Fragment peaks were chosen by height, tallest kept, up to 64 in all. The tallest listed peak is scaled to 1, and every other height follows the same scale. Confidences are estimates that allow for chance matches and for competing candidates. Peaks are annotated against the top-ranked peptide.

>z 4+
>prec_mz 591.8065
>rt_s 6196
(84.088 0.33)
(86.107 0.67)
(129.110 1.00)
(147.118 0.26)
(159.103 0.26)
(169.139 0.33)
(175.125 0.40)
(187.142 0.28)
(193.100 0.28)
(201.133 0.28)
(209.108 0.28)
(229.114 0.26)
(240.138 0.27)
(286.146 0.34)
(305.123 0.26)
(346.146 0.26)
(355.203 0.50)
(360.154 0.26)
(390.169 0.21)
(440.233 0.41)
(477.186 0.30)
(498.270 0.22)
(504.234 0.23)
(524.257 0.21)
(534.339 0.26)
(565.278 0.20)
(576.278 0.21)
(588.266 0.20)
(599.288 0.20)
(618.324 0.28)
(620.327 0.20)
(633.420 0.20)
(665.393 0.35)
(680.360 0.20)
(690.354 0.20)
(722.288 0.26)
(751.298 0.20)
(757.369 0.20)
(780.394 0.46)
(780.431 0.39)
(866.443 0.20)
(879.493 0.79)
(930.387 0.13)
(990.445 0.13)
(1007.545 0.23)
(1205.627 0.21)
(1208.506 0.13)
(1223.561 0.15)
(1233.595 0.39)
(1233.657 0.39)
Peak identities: 175.125 [y1], 534.339 [y4], 665.393 [y5], 780.394 [y6], 879.493 [y7], 440.233 [y7(2+)], 1007.545 [y8], 1233.657 [y10], 346.146 [internal-VDM], 680.360 [internal-PVKEPE], 129.110 [imm R]
Top hit: WYGSPSPVKEPEKVDMVIFR 90%
PTMs: none
Monoisotopic mass: 2363.1984 Da
Bond coverage: 7 of 19
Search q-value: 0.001
Neutral mass: 2363.197 Da
Order not fixed by the main ion series: W1-E10, P11-E12, V17-F19

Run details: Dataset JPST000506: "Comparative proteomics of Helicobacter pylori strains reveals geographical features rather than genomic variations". Recorded for this sample: organism: Helicobacter pylori. Peptides were produced with trypsin as the protease.